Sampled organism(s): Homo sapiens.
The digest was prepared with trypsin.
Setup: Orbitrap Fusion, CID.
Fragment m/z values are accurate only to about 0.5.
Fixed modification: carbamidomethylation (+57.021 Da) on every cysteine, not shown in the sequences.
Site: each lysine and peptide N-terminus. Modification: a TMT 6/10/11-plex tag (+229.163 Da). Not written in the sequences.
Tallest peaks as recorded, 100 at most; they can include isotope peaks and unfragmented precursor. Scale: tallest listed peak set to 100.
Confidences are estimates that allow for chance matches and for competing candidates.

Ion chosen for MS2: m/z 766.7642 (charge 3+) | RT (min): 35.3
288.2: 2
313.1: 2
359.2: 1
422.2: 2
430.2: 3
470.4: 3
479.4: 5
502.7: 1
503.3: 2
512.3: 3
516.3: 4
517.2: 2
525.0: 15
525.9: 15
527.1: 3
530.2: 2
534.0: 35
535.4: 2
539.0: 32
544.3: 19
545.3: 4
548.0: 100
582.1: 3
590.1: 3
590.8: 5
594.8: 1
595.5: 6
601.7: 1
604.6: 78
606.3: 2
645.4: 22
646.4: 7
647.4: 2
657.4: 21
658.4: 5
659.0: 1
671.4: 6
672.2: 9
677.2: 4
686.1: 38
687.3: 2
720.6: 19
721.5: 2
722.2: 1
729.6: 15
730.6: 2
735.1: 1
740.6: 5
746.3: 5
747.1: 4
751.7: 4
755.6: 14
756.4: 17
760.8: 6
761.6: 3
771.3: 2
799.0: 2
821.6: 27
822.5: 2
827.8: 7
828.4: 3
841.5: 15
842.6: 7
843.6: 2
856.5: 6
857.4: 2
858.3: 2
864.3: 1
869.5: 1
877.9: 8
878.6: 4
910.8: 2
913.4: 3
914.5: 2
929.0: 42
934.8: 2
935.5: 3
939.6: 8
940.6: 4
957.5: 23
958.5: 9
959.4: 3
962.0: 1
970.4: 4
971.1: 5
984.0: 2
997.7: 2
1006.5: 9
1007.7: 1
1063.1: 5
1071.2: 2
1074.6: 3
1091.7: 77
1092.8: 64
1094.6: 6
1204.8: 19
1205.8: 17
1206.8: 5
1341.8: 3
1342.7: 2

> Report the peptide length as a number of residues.
Number of residues: 19.

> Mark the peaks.
430.2: y4
657.4: y6 +IN
841.5: y8 +AL
1091.7: y10 +YS
1204.8: y11 +I
1341.8: y12 +H
671.4: y12²⁺
645.4: b4
856.5: b6 +PN
957.5: b7 +T
1094.6: b8 +H
548.0: b8²⁺
604.6: b9²⁺ +I
686.1: b10²⁺ +Y
729.6: b11²⁺ +S
821.6: b13²⁺ +AL
1006.5: b17²⁺
1074.6: y10-NH3
939.6: b7-H2O
720.6: b11-H2O²⁺
516.3: a3
544.3: y5 or b3
756.4: b12-NH3²⁺ or b12-H2O²⁺
646.4: b4 isotope
658.4: y6 isotope
842.6: y8 isotope
857.4: b6 isotope
958.5: b7 isotope
1092.8: y10 isotope
1205.8: y11 isotope
1342.7: y12 isotope

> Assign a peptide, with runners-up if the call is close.
SQVTPNTHIYSALINAAIR, secure